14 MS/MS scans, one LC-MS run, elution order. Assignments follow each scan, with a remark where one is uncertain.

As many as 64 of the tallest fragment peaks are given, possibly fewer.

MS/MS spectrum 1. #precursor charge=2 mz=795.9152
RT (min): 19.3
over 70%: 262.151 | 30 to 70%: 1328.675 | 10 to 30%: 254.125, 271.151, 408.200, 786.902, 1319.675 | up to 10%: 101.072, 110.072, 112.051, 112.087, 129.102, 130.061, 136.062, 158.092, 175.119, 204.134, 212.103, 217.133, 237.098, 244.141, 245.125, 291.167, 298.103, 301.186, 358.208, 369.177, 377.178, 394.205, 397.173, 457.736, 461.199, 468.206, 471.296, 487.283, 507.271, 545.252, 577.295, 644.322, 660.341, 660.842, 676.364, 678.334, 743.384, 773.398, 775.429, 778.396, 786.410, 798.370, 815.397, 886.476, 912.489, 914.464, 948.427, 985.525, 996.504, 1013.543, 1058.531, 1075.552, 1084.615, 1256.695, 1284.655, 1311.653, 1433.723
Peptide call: NRPFYHVVVTDSR isolated at M+1
Match probability: 0.99
Other contenders: none in contention
Explained intensity: 83%
Measured neutral mass: 1589.816 Da (M+1 peak)
Explained peaks:
110.07	Imm-H
112.09	Imm-R-NH3
158.09	y1-NH3
175.12	y1
244.14	y2-H2O
245.13	y2-NH3
254.13	b2-NH3
262.15	y2
271.15	b2
377.18	y3
408.20	b6(2+)
457.74	b7(2+)
461.20	y4-NH3
507.27	b8(2+)
545.25	internal PFYH
577.30	y5
644.32	internal PFYHV
660.34	y11(2+)
660.84	y11(2+)+i
676.36	y6
678.33	b5
743.38	internal PFYHVV
775.43	y7
786.41	precursor-H2O(2+)
786.90	precursor-NH3(2+)
798.37	b6-NH3
815.40	b6
912.49	y8
914.46	b7
996.50	b8-NH3
1058.53	y9-NH3
1075.55	y9
1311.65	b11-NH3
1319.68	y11
1328.68	b11

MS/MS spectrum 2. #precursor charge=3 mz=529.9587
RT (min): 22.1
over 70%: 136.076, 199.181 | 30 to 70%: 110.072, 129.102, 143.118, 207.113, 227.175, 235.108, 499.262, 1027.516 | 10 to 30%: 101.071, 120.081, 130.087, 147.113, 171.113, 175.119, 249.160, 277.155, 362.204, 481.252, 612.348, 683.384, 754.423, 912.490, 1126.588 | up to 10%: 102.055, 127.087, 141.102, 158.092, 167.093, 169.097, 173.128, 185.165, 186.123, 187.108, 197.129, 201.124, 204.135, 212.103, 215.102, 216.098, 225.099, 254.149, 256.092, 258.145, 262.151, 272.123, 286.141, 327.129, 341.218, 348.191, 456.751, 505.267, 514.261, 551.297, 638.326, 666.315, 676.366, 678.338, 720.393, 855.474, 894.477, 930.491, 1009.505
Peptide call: ILYAVDGTAALHSQK isolated at M+1
Match probability: 0.99
Other contenders: none in contention
Explained intensity: 81%
Measured neutral mass: 1586.854 Da (M+1 peak)
Explained peaks:
101.07	Imm-Q
110.07	Imm-H
129.10	y1-H2O
130.09	y1-NH3
136.08	Imm-Y
143.12	internal AV-CO
147.11	y1
171.11	internal AV
187.11	internal VD-CO
199.18	a2
207.11	internal YA-CO
215.10	internal VD
216.10	internal SQ
225.10	internal HS
227.18	b2
235.11	internal YA
249.16	internal LY-CO
258.15	y2-NH3
272.12	internal VDG
277.16	internal LY
286.14	internal AVD
348.19	internal LYA
362.20	y3
456.75	y9(2+)
481.25	y4-H2O
499.26	y4
514.26	y10(2+)
612.35	y5
683.38	y6
754.42	y7
855.47	y8
894.48	y9-H2O
912.49	y9
1009.51	y10-H2O
1027.52	y10
1126.59	y11

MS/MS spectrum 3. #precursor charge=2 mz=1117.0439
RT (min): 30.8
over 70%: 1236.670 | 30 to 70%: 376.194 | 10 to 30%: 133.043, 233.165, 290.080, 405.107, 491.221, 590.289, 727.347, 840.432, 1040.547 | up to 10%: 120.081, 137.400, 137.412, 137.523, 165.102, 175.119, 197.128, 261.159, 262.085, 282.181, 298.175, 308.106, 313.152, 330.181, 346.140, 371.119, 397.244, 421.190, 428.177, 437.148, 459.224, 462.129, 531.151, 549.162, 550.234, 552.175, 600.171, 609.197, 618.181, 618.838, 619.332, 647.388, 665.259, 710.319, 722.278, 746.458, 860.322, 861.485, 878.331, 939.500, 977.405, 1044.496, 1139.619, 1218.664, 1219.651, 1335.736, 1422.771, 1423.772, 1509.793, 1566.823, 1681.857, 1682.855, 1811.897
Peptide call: IFC[Carbamidomethyl]EDGSSVPVTVLHVDSNR isolated at M+2
Match probability: 0.99
Other contenders: none in contention
Explained intensity: 87%
Measured neutral mass: 2232.073 Da (M+2 peak)
Explained peaks:
120.08	Imm-F
133.04	Imm-C(cam)
175.12	y1
197.13	internal VP
233.17	a2
261.16	b2
262.09	internal C[Carbamidomethyl]E-CO
290.08	internal C[Carbamidomethyl]E
298.18	internal PVT
308.11	internal FC[Carbamidomethyl]
376.19	y3
397.24	internal VPVT
405.11	internal C[Carbamidomethyl]ED
421.19	b3
437.15	internal FC[Carbamidomethyl]E
462.13	internal C[Carbamidomethyl]EDG
491.22	y4
550.23	b4
552.18	internal FC[Carbamidomethyl]ED
590.29	y5
618.84	y11(2+)
647.39	internal PVTVLH
665.26	b5
710.32	y6-NH3
722.28	b6
727.35	y6
840.43	y7
878.33	b8-H2O
939.50	y8
977.41	b9-H2O
1040.55	y9
1139.62	y10
1218.66	y11-H2O
1219.65	y11-NH3
1236.67	y11
1335.74	y12
1422.77	y13
1423.77	y13+i
1509.79	y14
1566.82	y15
1681.86	y16
1682.86	y16+i

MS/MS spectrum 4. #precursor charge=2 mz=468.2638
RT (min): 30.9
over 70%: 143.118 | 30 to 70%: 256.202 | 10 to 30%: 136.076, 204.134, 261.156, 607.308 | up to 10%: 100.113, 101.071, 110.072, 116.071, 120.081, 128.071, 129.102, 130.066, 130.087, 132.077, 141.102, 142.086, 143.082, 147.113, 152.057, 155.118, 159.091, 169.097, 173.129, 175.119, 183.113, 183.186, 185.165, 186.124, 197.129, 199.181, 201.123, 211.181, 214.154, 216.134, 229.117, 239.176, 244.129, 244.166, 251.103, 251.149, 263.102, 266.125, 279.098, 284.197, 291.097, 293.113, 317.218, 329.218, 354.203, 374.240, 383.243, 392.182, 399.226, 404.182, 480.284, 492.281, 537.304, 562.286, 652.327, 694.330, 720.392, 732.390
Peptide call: [Carbamidomethyl]-VIEYLNK
Match probability: 0.40
Other contenders: none in contention
Measured neutral mass: 934.513 Da
Explained peaks:
129.10	a1
130.09	y1-NH3
136.08	Imm-Y
147.11	y1
244.13	y2-NH3
261.16	y2
374.24	y3
399.23	b3
537.30	y4
562.29	b4

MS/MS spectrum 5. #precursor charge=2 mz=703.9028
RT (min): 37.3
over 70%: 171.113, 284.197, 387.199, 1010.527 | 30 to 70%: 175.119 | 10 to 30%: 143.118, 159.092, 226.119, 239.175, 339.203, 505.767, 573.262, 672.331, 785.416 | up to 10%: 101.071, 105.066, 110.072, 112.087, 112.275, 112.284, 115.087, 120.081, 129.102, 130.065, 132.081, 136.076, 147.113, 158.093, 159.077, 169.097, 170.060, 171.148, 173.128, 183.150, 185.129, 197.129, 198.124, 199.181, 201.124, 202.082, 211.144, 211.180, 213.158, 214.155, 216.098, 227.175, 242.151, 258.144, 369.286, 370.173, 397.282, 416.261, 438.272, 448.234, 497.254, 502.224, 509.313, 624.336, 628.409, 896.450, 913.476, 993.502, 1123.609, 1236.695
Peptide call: AVLLPQLVADPDR
Match probability: 0.99
Other contenders: none in contention
Explained intensity: 82%
Measured neutral mass: 1405.791 Da
Termini: one end was not made by the enzyme
Explained peaks:
101.07	Imm-Q
112.09	Imm-R-NH3
143.12	a2
158.09	y1-NH3
171.11	b2
175.12	y1
183.15	internal LP-CO
198.12	internal PQ-CO
199.18	internal LL-CO
211.14	internal LP
213.16	internal VL
214.16	internal QL-CO
226.12	internal PQ
227.18	internal LL
242.15	internal QL
284.20	b3
339.20	internal LPQ
369.29	a4
370.17	y3-NH3
387.20	y3
397.28	b4
438.27	internal PQLV
448.23	y8-H2O(2+)
497.25	y9-NH3(2+)
502.22	y4
505.77	y9(2+)
573.26	y5
624.34	internal PQLVAD
672.33	y6
785.42	y7
896.45	y8-NH3
913.48	y8
993.50	y9-NH3
1010.53	y9
1123.61	y10
1236.70	y11

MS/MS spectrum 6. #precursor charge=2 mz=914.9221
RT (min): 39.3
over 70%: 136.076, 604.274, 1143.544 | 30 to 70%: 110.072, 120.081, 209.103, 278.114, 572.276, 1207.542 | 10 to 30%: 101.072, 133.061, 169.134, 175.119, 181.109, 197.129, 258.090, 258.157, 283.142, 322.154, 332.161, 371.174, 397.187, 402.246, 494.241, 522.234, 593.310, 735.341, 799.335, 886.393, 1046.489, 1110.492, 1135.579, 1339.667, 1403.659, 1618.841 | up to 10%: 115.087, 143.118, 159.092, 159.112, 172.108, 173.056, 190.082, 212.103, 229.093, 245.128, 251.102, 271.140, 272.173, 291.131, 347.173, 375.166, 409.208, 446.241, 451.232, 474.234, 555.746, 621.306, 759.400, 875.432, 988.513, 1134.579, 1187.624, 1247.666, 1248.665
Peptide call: GGYFPVPPVDSFQDM[Oxidation]R isolated at M+1
Match probability: 0.99
Other contenders: none in contention
Explained intensity: 56%
Measured neutral mass: 1827.830 Da (M+1 peak)
Explained peaks:
101.07	Imm-Q
120.08	Imm-F
136.08	Imm-Y
175.12	y1
258.16	y2-CH4SO
278.11	b3
322.15	y2
409.21	internal PPVD
494.24	a5
522.23	b5
555.75	y9(2+)
572.28	y10-CH4SO(2+)
593.31	a6
604.27	y10(2+)
621.31	b6
735.34	y6-CH4SO
799.34	y6
1046.49	y9-CH4SO
1110.49	y9
1143.54	y10-CH4SO
1207.54	y10
1339.67	y12-CH4SO
1403.66	y12

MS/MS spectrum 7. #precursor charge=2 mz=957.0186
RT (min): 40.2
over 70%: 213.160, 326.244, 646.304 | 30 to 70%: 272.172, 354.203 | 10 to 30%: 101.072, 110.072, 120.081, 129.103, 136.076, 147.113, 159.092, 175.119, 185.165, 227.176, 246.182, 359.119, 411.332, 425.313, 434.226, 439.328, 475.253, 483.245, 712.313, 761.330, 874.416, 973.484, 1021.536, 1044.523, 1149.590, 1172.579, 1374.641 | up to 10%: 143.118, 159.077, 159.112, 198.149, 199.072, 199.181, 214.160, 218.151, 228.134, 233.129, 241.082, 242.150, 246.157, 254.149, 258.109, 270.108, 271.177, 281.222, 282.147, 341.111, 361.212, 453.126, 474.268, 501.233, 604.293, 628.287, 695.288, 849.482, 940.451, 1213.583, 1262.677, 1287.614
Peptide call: IVLLVSDGAAVIDPDSEAK isolated at M+1
Match probability: 0.99
Other contenders: none in contention
Explained intensity: 50%
Measured neutral mass: 1912.023 Da (M+1 peak)
Explained peaks:
129.10	y1-H2O
147.11	y1
185.17	a2
199.18	internal LL-CO
213.16	b2
218.15	y2
227.18	internal LL
242.15	internal AAV
326.24	b3
411.33	a4
425.31	internal VLLV
434.23	y4
439.33	b4
646.30	y6
761.33	y7
874.42	y8
973.48	y9
1044.52	y10
1172.58	y12
1287.61	y13
1374.64	y14

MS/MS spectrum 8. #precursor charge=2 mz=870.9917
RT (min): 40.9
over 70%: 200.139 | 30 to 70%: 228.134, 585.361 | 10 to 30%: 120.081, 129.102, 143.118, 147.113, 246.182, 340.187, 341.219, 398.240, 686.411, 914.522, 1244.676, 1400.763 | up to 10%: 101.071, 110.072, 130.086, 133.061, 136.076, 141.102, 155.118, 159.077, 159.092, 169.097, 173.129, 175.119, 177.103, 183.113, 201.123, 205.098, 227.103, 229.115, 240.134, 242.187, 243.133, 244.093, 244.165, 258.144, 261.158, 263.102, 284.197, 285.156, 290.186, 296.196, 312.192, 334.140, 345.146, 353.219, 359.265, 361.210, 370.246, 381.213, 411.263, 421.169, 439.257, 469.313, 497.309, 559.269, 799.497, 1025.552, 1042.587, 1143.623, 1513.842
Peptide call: [Carbamidomethyl]-GLLGVTTQDLTPELVK
Match probability: 0.70
Other contenders: none in contention
Measured neutral mass: 1739.969 Da
Explained peaks:
101.07	Imm-Q
129.10	y1-H2O
130.09	y1-NH3
147.11	y1
173.13	internal VT-CO
183.11	internal VT-H2O
200.14	a2
201.12	internal VT
227.10	internal PE
228.13	b2
240.13	internal GVT-H2O
243.13	internal EL
244.09	internal QD
246.18	y2
258.14	internal GVT
284.20	internal LLG
312.19	internal LTP
340.19	internal PEL
341.22	b3
359.27	y3
370.25	a4
398.24	b4
439.26	internal PELV
469.31	a5
497.31	b5
585.36	y5
686.41	y6
799.50	y7
914.52	y8
1025.55	y9-NH3
1042.59	y9
1143.62	y10
1244.68	y11
1400.76	y13
1513.84	y14

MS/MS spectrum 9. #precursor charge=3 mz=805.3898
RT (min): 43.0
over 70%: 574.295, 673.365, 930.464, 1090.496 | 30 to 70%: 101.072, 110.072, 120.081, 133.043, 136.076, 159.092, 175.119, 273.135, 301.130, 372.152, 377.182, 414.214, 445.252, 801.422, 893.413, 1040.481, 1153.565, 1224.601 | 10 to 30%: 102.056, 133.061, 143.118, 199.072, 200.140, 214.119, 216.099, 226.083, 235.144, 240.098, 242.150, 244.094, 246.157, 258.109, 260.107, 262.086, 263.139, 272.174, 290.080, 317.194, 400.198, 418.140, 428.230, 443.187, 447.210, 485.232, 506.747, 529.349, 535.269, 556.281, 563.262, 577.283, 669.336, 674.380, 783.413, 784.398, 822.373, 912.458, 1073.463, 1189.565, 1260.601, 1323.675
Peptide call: NEQALEHAFLAVC[Carbamidomethyl]EQVEQAAR isolated at M+1
Match probability: 0.99
Other contenders: none in contention
Explained intensity: 71%
Measured neutral mass: 2413.148 Da (M+1 peak)
Explained peaks:
101.07	Imm-Q
102.06	Imm-E
110.07	Imm-H
120.08	Imm-F
133.04	Imm-C(cam)
175.12	y1
216.10	a2
226.08	b2-H2O
240.10	internal EQ-H2O
244.09	b2
246.16	y2
258.11	internal EQ
260.11	internal VC[Carbamidomethyl]
262.09	internal C[Carbamidomethyl]E-CO
290.08	internal C[Carbamidomethyl]E
317.19	y3
372.15	b3
418.14	internal C[Carbamidomethyl]EQ
428.23	y4-NH3
443.19	b4
445.25	y4
447.21	b8(2+)
574.30	y5
577.28	b10(2+)
673.37	y6
783.41	y7-H2O
784.40	y7-NH3
801.42	y7
822.37	b7
893.41	b8
912.46	y8-H2O
930.46	y8
1040.48	b9
1073.46	y9-NH3
1090.50	y9
1153.57	b10
1189.57	y10
1224.60	b11
1260.60	y11
1323.68	b12

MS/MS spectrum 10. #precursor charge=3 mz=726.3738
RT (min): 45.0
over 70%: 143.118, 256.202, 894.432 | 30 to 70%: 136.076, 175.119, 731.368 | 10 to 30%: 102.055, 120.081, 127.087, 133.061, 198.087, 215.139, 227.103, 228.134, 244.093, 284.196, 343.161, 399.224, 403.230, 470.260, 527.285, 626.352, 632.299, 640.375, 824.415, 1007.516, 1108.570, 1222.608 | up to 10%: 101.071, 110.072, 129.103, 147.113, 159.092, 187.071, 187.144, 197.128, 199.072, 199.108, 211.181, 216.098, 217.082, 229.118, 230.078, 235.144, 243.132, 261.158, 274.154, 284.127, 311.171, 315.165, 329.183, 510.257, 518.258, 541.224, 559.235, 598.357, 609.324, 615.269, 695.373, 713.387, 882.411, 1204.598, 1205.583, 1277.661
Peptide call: [Carbamidomethyl]-LIDAGVSEINTLYVNDLDR
Match probability: 0.65
Other contenders: none in contention
Measured neutral mass: 2176.100 Da
Explained peaks:
102.06	Imm-E
136.08	Imm-Y
143.12	a1
175.12	y1
187.07	internal DA
187.14	internal TL-CO
197.13	internal TL-H2O
198.09	internal NT-H2O
199.07	internal SE-H2O
215.14	internal TL
216.10	internal NT
217.08	internal SE
228.13	internal IN
229.12	internal ID
230.08	internal ND
243.13	internal EI
244.09	internal DAG
256.20	a2
284.20	b2
311.17	internal INT-H2O
315.17	internal AGVS
329.18	internal INT
343.16	internal NDL
399.22	b3
403.23	y3
470.26	b4
518.26	y4
527.29	b5
598.36	a6
615.27	y5-NH3
626.35	b6
632.30	y5
695.37	b7-H2O
713.39	b7
731.37	y6
824.42	b8-H2O
894.43	y7
1007.52	y8
1108.57	y9
1204.60	y10-H2O
1205.58	y10-NH3
1222.61	y10

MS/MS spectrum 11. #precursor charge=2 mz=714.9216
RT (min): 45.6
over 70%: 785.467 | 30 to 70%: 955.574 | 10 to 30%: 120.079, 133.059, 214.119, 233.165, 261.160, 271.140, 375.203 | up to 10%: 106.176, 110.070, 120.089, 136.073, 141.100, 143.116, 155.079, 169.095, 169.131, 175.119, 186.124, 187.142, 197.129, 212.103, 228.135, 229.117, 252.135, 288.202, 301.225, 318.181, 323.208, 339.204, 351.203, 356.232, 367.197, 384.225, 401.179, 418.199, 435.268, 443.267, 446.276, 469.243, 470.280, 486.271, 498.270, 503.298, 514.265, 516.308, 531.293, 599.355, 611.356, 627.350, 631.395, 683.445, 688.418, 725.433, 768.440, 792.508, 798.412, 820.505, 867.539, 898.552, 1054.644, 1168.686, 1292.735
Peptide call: FLNVGIPGPVFIR
Match probability: 0.99
Other contenders: none in contention
Explained intensity: 77%
Measured neutral mass: 1427.829 Da
Termini: one end was not made by the enzyme
Explained peaks:
120.08	Imm-F
175.12	y1
186.12	internal NV-CO
197.13	internal PV
214.12	internal NV
228.14	internal LN
233.17	a2
252.14	internal PGP
261.16	b2
271.14	internal NVG
288.20	y2
351.20	internal PGPV
375.20	b3
384.23	internal LNVG
435.27	y3
498.27	internal PGPVF
503.30	a5
514.27	b5-NH3
531.29	b5
611.36	internal PGPVFI
627.35	b6-NH3
631.40	y5
688.42	y6
768.44	y7-NH3
785.47	y7
898.55	y8
955.57	y9
1054.64	y10
1168.69	y11

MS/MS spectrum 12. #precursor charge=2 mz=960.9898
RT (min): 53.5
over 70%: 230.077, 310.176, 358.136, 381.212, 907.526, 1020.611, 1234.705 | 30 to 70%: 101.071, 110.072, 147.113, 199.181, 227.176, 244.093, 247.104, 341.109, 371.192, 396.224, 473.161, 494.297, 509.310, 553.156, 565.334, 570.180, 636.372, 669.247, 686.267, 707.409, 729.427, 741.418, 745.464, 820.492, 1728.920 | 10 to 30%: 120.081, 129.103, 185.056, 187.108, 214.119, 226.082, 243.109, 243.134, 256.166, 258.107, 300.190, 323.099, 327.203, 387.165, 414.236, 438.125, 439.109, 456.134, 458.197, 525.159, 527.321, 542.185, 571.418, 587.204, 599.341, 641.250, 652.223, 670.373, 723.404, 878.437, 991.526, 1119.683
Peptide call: DNQDNVDVLSLAAALAYK isolated at M+1
Match probability: 0.99
Other contenders: none in contention
Explained intensity: 59%
Measured neutral mass: 1919.965 Da (M+1 peak)
Explained peaks:
101.07	Imm-Q
129.10	y1-H2O
147.11	y1
214.12	internal NV
230.08	b2
243.11	internal NQ
244.09	internal QD
256.17	internal LAA
300.19	internal VLS
310.18	y2
327.20	internal LAAA
341.11	b3-NH3
358.14	b3
381.21	y3
456.13	b4-NH3
473.16	b4
494.30	y4
565.33	y5
570.18	b5-NH3
587.20	b5
636.37	y6
669.25	b6-NH3
707.41	y7
820.49	y8
907.53	y9
1020.61	y10
1119.68	y11
1234.71	y12

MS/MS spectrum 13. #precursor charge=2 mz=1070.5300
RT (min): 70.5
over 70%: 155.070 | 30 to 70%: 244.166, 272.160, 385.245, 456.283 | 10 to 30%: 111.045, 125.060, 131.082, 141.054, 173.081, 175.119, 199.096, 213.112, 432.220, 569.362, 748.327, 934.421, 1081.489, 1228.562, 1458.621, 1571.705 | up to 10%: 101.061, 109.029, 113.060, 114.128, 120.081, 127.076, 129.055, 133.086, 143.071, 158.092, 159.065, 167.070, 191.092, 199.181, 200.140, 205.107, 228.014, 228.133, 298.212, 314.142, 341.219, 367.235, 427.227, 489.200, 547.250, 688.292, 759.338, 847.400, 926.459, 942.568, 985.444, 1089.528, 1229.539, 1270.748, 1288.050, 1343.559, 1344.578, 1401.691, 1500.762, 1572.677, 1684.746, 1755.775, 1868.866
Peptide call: [Carbamidomethyl]-TLLALLDDFFSVSNDQER
Match probability: 0.70
Other contenders: none in contention
Measured neutral mass: 2139.045 Da
Explained peaks:
120.08	Imm-F
131.08	a1
158.09	y1-NH3
175.12	y1
244.17	a2
272.16	b2
298.21	internal LLA
367.24	b3-H2O
385.25	b3
432.22	y3
456.28	b4
547.25	y4
569.36	b5
748.33	y6
847.40	y7
926.46	y16-NH3(2+)
934.42	y8
1081.49	y9
1228.56	y10
1458.62	y12
1571.71	y13

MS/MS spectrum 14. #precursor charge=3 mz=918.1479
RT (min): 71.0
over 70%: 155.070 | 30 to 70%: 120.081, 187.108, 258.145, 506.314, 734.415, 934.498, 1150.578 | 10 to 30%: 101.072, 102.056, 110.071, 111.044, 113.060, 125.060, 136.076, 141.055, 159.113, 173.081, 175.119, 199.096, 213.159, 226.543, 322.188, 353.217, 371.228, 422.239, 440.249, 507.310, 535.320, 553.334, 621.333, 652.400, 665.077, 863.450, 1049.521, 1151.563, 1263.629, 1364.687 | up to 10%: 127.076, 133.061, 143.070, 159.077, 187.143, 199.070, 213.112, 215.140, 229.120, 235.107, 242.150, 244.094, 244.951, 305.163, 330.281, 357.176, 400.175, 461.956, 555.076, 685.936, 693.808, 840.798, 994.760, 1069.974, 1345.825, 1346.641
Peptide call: SVALSLVLQDFSQTLTDAEIDAIFR
Match probability: 0.99
Other contenders: none in contention
Explained intensity: 56%
Measured neutral mass: 2751.422 Da
Explained peaks:
101.07	Imm-Q
102.06	Imm-E
120.08	Imm-F
159.11	a2
175.12	y1
187.11	b2
187.14	internal TL-CO
213.16	internal LV
215.14	internal TL
229.12	internal ID
235.11	internal FS
242.15	internal LQ
244.09	internal QD
258.15	b3
305.16	y2-NH3
322.19	y2
353.22	b4-H2O
357.18	internal LQD
371.23	b4
440.25	b5-H2O
506.31	y4
553.33	b6-H2O
621.33	y5
652.40	b7-H2O
734.42	y6
863.45	y7
934.50	y8
1049.52	y9
1150.58	y10
1364.69	y12

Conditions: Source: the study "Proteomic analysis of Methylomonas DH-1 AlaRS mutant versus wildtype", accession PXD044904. Biological source: Methylomonas sp. Recorded for this sample: strain: DH-1; material: cells; medium: nitrate mineral salts medium with 20% methane. Cleaved with trypsin. MS2 spectra: HCD, acquired on Q Exactive Plus.